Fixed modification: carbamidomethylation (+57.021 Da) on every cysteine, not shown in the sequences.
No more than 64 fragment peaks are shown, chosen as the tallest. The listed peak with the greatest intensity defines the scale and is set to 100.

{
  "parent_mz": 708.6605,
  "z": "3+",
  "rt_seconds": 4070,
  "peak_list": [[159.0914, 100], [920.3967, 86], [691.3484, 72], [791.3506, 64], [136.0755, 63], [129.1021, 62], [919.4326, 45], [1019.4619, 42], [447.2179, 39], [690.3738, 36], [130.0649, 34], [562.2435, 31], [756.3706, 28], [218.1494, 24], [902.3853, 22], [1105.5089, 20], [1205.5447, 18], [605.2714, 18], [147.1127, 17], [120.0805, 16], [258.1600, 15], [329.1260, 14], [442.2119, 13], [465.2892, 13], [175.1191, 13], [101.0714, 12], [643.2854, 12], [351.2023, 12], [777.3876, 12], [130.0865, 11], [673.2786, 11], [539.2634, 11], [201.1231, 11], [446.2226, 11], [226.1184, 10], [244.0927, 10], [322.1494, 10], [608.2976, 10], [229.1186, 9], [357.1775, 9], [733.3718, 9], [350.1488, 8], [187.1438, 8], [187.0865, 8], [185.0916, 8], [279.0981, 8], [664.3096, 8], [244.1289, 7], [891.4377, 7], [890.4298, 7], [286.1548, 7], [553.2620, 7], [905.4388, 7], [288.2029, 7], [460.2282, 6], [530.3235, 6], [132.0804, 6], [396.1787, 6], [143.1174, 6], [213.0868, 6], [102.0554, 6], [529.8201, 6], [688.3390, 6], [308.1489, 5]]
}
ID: ADKPACLYWVETQDGGDAK
ID confidence: 0.99
Close rivals: n/a
Modifications: only the fixed ones
Chemical formula: C92H138N24O32S
Precursor error: -1.6 ppm
Share of listed intensity explained: 70%
Backbone bonds with an ion: 10 of 18
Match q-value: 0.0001
Precursor neutral mass: 2122.960 Da
Residues whose order the peaks leave open: A1-C6, T12-Q13, G15-D17
Annotation: {"Imm-W": 159.0914, "y9": 920.3967, "y8": 791.3506, "Imm-Y": 136.0755, "y1-H2O": 129.1021, "b8": 919.4326, "y10": 1019.4619, "y5": 447.2179, "y6": 562.2435, "b7": 756.3706, "y2": 218.1494, "y9-H2O": 902.3853, "b9": 1105.5089, "y11": 1205.5447, "int PACLY": 605.2714, "y1": 147.1127, "int WV-CO": 258.1600, "int PAC": 329.1260, "int PACL": 442.2119, "Imm-Q": 101.0714, "b6": 643.2854, "y1-NH3": 130.0865, "y7-NH3": 673.2786, "y2-NH3": 201.1231, "int QD": 244.0927, "b6 2+": 322.1494, "int VE": 229.1186, "int YW": 350.1488, "y4-NH3 2+": 187.0865, "int DK": 244.1289, "a8": 891.4377, "int WV": 286.1548, "b9 2+": 553.2620, "y8 2+": 396.1787, "Imm-E": 102.0554}

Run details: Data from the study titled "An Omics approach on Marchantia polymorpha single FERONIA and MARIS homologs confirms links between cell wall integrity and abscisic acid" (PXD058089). Taxonomy: Marchantia polymorpha. Sample details: run type: fraction series; material: thallus with rhizoids; pooled conditions: Tak-1, Tak-2, Mpfer-1, Mpmri-1; extract: strong cation exchange fractionation; fraction: SCX fraction 7. The sample was digested using trypsin. Fragmentation: HCD; instrument: Q Exactive Plus.